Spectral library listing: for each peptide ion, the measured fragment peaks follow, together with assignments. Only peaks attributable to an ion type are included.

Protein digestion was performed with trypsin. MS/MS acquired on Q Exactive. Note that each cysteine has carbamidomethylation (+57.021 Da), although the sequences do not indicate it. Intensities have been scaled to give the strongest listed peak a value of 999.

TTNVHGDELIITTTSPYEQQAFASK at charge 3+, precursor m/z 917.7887
147.113 / 103 y1+
185.092 / 201 b2-H2O+
203.103 / 68 b2+
215.139 / 59 internal IT
234.145 / 178 y2+
305.183 / 197 y3+
390.167 / 68 internal PYE
452.249 / 177 y4+
475.221 / 69 b9-H2O++
484.228 / 121 b9++
518.228 / 67 internal PYEQ
523.287 / 139 y5+
540.769 / 156 b10++
553.270 / 122 b5+
584.784 / 279 y10++
628.300 / 61 y11++
638.823 / 128 b12-H2O++
651.345 / 66 y6+
740.373 / 59 b14-NH3++
779.409 / 215 y7+
854.363 / 239 b8+
908.450 / 219 y8+
967.448 / 792 b9+
1071.506 / 183 y9+
1080.531 / 999 b10+
1151.533 / 63 y10-NH3+
1168.564 / 948 y10+
1193.611 / 340 b11+
1255.602 / 354 y11+
1276.650 / 118 b12-H2O+
1356.646 / 170 y12+
1558.744 / 65 y14+
Probability: 0.99